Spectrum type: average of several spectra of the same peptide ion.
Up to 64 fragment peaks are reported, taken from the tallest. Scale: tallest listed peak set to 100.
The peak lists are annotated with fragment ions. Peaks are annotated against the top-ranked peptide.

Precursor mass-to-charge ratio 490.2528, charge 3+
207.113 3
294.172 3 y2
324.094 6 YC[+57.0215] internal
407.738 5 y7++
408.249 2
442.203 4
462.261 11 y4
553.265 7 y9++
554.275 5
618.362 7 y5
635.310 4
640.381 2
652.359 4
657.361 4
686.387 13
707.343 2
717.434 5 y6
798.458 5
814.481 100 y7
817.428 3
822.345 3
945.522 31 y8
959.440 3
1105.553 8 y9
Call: SIYC[+57.0215]MPVRPAFK
Assignment confidence: 99%
Molecular formula: C67H105N17O16S2
Calculated mass: 1467.7367 Da
Residues whose order the peaks leave open: S1-Y3, P9-A10, F11-K12

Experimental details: Taxonomy: Zea mays. The technique used to fragment the peptides was CID.